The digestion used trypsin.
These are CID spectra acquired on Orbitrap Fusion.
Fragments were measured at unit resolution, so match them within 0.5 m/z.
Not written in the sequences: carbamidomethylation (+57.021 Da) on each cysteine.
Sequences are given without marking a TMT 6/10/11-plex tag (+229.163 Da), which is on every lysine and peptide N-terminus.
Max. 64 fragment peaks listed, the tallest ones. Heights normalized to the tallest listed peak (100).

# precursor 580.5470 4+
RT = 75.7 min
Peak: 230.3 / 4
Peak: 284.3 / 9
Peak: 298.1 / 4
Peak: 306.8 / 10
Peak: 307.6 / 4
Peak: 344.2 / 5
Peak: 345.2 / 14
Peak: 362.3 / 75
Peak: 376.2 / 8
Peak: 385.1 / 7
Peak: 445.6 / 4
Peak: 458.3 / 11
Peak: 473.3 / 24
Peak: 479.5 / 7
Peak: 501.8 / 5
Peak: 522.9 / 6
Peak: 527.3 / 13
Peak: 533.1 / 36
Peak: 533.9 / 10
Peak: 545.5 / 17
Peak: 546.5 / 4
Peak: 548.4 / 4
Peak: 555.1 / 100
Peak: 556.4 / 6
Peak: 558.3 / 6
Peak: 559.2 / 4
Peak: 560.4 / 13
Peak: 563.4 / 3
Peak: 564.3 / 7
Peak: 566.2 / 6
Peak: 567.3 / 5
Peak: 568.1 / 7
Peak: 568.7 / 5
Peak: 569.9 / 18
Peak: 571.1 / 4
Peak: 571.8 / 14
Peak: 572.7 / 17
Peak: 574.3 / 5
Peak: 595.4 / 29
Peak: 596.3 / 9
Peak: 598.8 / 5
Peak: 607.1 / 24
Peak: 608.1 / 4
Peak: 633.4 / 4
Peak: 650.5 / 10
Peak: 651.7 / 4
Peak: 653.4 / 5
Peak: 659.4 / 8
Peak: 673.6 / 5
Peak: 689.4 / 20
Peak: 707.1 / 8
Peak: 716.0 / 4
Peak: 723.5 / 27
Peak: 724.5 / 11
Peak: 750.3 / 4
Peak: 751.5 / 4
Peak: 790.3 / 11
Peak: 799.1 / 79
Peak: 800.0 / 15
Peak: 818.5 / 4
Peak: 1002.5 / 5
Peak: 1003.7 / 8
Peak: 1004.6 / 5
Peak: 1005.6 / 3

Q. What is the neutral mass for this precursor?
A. Result 2318.159 Da; calc: (m/z − 1.00728) × 4.

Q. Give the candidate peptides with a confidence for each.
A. DLHQPSLSPASPHSQGFER - confident

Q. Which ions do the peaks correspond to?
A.
b1	345.2
b4++ or y6++	362.3
b2	458.3
y9++	522.9
y15+++ or b13+++	533.1
y10++	558.3
b3	595.4
b3 13C	596.3
y11++	607.1
y12++	650.5
y18+++	659.4
b4 or y6	723.5
y14++	750.3
y15++ or b13++	799.1
b7-NH3	1003.7
b7-NH3 13C	1004.6

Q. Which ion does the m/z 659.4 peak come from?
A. Ion: y18+++. m/z: 659.4. Corresponds to the last 18 residues (LHQPSLSPASPHSQGFER), charge 3+.

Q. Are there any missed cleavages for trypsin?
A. None present.